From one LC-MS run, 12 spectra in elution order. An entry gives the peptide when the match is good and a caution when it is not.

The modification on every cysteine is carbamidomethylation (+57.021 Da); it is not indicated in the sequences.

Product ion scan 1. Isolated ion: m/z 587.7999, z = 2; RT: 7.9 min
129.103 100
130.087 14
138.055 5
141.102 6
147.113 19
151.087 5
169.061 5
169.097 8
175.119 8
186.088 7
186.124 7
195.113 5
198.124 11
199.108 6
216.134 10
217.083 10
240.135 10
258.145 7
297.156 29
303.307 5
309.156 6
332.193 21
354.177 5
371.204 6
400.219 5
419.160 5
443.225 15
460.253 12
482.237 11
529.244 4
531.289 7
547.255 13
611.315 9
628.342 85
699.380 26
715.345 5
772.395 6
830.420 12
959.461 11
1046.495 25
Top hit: KSEMAPAQGQK
ID confidence: firm
Other candidates: none found
Bonds covered: 9 of 10
Species: Mus musculus
Observed mass: 1173.585 Da
Assigned peaks: 129.103 y1-H2O, 130.087 y1-NH3, 141.102 int(AP-CO), 147.113 y1, 169.097 int(AP), 186.088 int(QG), 198.124 b2-H2O, 199.108 b2-NH3, 216.134 b2, 217.083 int(SE), 240.135 int(APA), 258.145 y2-NH3, 297.156 int(PAQ), 332.193 y3, 354.177 int(PAQG), 419.160 int(SEMA), 443.225 y4-NH3, 460.253 y4, 482.237 int(PAQGQ), 529.244 b5-H2O, 531.289 y5, 547.255 b5, 611.315 y6-NH3, 628.342 y6, 699.380 y7, 715.345 b7, 830.420 y8, 959.461 y9, 1046.495 y10

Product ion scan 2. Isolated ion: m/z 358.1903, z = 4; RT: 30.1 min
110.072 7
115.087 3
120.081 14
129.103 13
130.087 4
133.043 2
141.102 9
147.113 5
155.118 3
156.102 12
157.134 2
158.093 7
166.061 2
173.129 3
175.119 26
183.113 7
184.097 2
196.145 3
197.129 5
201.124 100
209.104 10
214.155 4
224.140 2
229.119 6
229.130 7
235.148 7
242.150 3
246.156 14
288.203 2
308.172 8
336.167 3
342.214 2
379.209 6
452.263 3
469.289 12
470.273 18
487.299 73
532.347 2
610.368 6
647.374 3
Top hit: AHVAPCFDASKVK
ID confidence: good
Other candidates: none found
Bonds covered: 6 of 12
Species: Mus musculus
Observed mass: 1428.732 Da
Assigned peaks: 110.072 imm H, 120.081 imm F, 129.103 y1-H2O, 130.087 y1-NH3, 133.043 imm C(cam), 147.113 y1, 209.104 b2, 308.172 b3, 379.209 b4, 532.347 y5, 647.374 y6

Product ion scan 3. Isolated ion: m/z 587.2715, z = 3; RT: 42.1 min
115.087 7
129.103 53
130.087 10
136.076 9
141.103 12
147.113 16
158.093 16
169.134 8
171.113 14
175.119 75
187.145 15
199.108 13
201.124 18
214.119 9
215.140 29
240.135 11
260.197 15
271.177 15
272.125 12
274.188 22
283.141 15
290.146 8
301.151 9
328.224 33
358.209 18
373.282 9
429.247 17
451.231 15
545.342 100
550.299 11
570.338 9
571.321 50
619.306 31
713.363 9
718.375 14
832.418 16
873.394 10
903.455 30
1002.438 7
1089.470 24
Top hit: TPASGEKSECYVFER
ID confidence: firm
Other candidates: none found
Bonds covered: 8 of 14
Species: Mus musculus
Observed mass: 1758.793 Da
Assigned peaks: 136.076 imm Y, 158.093 y1-NH3, 171.113 a2, 175.119 y1, 199.108 b2, 451.231 y3, 550.299 y4, 713.363 y5, 873.394 y6, 1002.438 y7, 1089.470 y8

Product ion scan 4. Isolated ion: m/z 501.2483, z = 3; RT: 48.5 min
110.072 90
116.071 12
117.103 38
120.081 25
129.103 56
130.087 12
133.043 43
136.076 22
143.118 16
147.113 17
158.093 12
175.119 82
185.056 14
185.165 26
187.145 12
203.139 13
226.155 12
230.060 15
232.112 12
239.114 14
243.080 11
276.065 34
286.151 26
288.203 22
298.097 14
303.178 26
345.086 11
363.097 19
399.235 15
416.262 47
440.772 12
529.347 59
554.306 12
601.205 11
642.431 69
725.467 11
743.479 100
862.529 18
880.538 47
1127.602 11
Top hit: VCDSCHTLLLQR
ID confidence: firm
Other candidates: none found
Bonds covered: 8 of 11
Species: Mus musculus
Observed mass: 1500.723 Da
Assigned peaks: 110.072 imm H, 133.043 imm C(cam), 158.093 y1-NH3, 175.119 y1, 232.112 a2, 239.114 int(HT), 276.065 int(CD), 286.151 y2-NH3, 298.097 int(CH), 303.178 y2, 345.086 int(CDS-H2O), 363.097 int(CDS), 399.235 y3-NH3, 416.262 y3, 440.772 y7++, 529.347 y4, 642.431 y5, 725.467 y6-H2O, 743.479 y6, 862.529 y7-H2O, 880.538 y7, 1127.602 y9

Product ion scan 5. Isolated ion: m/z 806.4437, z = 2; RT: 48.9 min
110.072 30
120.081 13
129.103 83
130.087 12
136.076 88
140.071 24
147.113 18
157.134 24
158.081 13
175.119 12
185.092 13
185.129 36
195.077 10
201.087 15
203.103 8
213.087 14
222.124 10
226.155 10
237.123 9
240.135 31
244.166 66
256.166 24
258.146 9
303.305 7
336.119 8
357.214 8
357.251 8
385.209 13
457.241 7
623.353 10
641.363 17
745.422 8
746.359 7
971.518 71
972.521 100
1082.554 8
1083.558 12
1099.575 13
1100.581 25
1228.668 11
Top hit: ALAEKQPELQISER
ID confidence: firm
Other candidates: none found
Bonds covered: 7 of 13
Species: Mus musculus
Observed mass: 1610.873 Da
Assigned peaks: 157.134 a2, 175.119 y1, 185.129 b2, 256.166 b3, 357.214 a4, 385.209 b4, 457.241 int(AEKQ), 623.353 b6-H2O, 641.363 b6, 745.422 y6, 971.518 y8, 1082.554 y9-NH3, 1099.575 y9

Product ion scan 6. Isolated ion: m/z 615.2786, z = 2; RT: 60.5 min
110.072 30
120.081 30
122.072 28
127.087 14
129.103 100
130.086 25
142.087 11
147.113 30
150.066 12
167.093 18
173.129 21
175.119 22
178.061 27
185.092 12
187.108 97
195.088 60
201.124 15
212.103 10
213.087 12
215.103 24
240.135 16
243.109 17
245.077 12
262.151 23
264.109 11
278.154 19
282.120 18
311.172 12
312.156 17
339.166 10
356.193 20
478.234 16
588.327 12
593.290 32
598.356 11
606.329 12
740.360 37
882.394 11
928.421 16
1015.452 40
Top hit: DVSGMFTTESR
ID confidence: firm
Other candidates: none found
Bonds covered: 6 of 10
Species: Mus musculus
Observed mass: 1228.543 Da
Assigned peaks: 120.081 imm F, 175.119 y1, 187.108 a2, 215.103 b2, 262.151 y2, 593.290 y5, 740.360 y6, 928.421 y8, 1015.452 y9

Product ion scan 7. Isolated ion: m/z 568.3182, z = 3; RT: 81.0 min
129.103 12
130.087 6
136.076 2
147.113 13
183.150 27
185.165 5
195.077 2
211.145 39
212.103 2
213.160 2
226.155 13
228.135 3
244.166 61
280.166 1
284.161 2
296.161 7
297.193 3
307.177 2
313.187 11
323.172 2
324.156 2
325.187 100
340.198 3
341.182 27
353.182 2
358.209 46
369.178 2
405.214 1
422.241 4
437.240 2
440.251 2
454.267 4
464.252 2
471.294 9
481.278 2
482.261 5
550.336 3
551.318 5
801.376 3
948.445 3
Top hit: VITTVLKFPDDQAQK
ID confidence: good
Other candidates: none found
Bonds covered: 4 of 14
Species: Mus musculus
Observed mass: 1701.933 Da
Assigned peaks: 129.103 y1-H2O, 130.087 y1-NH3, 147.113 y1, 185.165 a2, 213.160 b2, 801.376 y7, 948.445 y8

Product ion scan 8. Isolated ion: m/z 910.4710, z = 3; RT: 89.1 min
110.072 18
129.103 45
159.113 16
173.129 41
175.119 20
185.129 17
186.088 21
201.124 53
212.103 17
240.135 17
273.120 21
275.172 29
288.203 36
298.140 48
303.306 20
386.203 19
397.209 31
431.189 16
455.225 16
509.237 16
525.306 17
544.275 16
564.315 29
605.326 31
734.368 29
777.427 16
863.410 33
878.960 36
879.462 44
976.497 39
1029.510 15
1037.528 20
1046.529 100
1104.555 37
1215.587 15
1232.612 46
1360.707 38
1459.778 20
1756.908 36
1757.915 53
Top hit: LSGQSAISTQPEAVKQQLEETSEIR
ID confidence: firm
Other candidates: none found
Bonds covered: 14 of 24
Species: Mus musculus
Observed mass: 2728.391 Da
Assigned peaks: 173.129 a2, 175.119 y1, 185.129 int(AI), 186.088 int(GQ), 201.124 b2, 240.135 b3-H2O, 273.120 int(SGQ), 288.203 y2, 298.140 int(PEA), 386.203 b4, 397.209 int(PEAV), 455.225 b5-H2O, 525.306 int(PEAVK), 544.275 b6, 605.326 y5, 734.368 y6, 863.410 y7, 878.960 y15++, 879.462 y15++ isotope, 976.497 y8, 1104.555 y9, 1215.587 y10-NH3, 1232.612 y10, 1360.707 y11, 1459.778 y12, 1756.908 y15, 1757.915 y15 isotope

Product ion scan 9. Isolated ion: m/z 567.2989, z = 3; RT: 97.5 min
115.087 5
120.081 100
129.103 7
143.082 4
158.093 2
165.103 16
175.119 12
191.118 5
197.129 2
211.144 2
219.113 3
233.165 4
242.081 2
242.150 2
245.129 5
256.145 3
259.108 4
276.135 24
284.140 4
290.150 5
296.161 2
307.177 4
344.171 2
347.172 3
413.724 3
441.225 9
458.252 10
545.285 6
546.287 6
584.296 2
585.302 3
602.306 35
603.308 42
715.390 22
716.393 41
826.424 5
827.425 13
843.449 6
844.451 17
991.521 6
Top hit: LFADKTCEVLQTFK
ID confidence: tentative
Other candidates: GNVPLQPSARVSMSEK, speculative
Observed mass: 1698.875 Da
Assigned peaks, taking the likeliest candidate: 120.081 imm F, 129.103 y1-H2O, 233.165 a2
Probable co-eluting peptide: AAFQLGSPWR (2+, m/z 566.80): 143.082 b2, 175.119 y1, 290.150 b3, 458.252 y3, 545.285 y4, 602.306 y5, 715.390 y6, 843.449 y7

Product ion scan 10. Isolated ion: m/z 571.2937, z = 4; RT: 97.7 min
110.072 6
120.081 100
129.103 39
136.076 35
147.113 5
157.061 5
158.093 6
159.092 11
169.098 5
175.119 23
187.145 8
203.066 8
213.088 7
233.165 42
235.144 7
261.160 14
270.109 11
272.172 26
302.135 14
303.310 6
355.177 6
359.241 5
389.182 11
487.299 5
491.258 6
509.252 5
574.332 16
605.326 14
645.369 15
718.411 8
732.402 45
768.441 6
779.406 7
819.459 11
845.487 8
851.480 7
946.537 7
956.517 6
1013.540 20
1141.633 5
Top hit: FLSDVYPDGFKGHTLTLSER
ID confidence: good
Other candidates: none found
Bonds covered: 9 of 19
Species: Mus musculus
Observed mass: 2281.146 Da
Assigned peaks: 110.072 imm H, 120.081 imm F, 136.076 imm Y, 158.093 y1-NH3, 175.119 y1, 203.066 int(SD), 213.088 int(PD), 233.165 a2, 261.160 b2, 270.109 int(PDG), 302.135 int(SDV), 605.326 y5, 718.411 y6, 779.406 y14++, 819.459 y7, 956.517 y8, 1013.540 y9, 1141.633 y10

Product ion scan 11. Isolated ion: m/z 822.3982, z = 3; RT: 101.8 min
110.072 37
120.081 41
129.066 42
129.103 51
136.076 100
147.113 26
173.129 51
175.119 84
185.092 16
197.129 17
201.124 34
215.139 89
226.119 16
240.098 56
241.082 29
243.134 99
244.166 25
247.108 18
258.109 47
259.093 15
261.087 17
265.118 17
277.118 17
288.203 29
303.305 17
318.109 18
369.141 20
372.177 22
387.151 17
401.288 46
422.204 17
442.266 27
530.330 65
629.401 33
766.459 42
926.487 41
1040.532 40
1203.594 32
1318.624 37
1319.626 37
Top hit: LEEQLSINGYDYNCHVELIR
ID confidence: firm
Other candidates: none found
Bonds covered: 12 of 19
Species: Mus musculus
Observed mass: 2464.173 Da
Assigned peaks: 110.072 imm H, 136.076 imm Y, 173.129 int(LS-CO), 175.119 y1, 201.124 int(LS), 215.139 a2, 240.098 int(EQ-H2O), 241.082 int(EE-H2O), 243.134 b2, 258.109 int(EQ), 259.093 int(EE), 288.203 y2, 369.141 int(EEQ-H2O), 372.177 b3, 387.151 int(EEQ), 401.288 y3, 442.266 int(QLSI), 530.330 y4, 629.401 y5, 766.459 y6, 926.487 y7, 1040.532 y8, 1203.594 y9, 1318.624 y10, 1319.626 y10 isotope

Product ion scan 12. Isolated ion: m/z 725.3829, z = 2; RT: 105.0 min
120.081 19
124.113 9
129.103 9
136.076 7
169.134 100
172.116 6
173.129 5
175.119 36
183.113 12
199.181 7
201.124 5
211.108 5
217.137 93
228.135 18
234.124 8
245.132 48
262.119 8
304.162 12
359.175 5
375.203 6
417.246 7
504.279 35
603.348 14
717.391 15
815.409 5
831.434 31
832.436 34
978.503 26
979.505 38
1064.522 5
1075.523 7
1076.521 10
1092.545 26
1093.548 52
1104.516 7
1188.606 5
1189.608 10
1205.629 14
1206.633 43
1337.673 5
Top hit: LMLNFNNVSIER
ID confidence: firm
Other candidates: none found
Bonds covered: 10 of 11
Species: Mus musculus
Observed mass: 1448.751 Da
Assigned peaks: 120.081 imm F, 173.129 int(SI-CO), 175.119 y1, 183.113 int(SI-H2O), 201.124 int(SI), 217.137 a2, 228.135 int(LN), 234.124 int(NF-CO), 245.132 b2, 262.119 int(NF), 304.162 y2, 359.175 int(MLN), 375.203 int(LNF), 417.246 y3, 504.279 y4, 603.348 y5, 717.391 y6, 831.434 y7, 978.503 y8, 1075.523 y9-NH3, 1092.545 y9, 1188.606 y10-NH3, 1205.629 y10

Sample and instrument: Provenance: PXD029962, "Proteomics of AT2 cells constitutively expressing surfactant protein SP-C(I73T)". The sample is from Mus musculus. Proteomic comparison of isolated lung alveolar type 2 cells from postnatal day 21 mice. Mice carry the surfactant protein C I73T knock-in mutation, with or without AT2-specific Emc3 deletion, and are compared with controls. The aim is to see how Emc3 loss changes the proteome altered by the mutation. Sample conditions: strain: C57BL/6J; material: isolated lung alveolar type 2 cells; genotype: Sftpc I73T knock-in (I73T/CreERT). Digest: trypsin. Fragmentation was carried out by HCD, with Q Exactive HF as the instrument.